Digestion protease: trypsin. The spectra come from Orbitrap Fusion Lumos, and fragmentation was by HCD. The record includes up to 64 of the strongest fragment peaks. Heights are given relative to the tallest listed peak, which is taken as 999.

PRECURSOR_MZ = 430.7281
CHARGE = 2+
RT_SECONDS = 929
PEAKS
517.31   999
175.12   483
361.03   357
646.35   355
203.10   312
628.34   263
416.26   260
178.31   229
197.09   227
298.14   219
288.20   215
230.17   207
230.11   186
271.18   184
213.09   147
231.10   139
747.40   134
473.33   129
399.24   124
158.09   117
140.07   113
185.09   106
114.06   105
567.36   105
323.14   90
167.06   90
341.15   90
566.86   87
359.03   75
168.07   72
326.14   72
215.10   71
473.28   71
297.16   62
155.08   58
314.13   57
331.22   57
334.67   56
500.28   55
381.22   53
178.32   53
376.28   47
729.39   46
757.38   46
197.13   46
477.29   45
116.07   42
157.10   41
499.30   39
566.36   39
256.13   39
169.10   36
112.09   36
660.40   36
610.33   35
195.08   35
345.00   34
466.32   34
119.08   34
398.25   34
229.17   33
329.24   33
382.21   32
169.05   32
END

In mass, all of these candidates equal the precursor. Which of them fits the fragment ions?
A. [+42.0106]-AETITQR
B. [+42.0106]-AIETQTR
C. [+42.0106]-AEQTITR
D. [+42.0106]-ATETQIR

The peptide is [+42.0106]-ATETQIR (D).

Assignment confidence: near certain
Assigned peaks: y1 175.12; y2 288.20; y3 416.26; y4 517.31; y5 646.35; y6 747.40; b1 114.06; b2 215.10; y1-NH3 158.09; y2-NH3 271.18; y3-H2O 398.25; y3-NH3 399.24; y4-H2O 499.30; y4-NH3 500.28; y5-H2O 628.34; y6-H2O 729.39; b2-H2O 197.09; b3-H2O 326.14; internal TE-CO 203.10; internal TE-H2O 213.09; internal TQ 230.11; internal TE 231.10; immonium R-NH3 112.09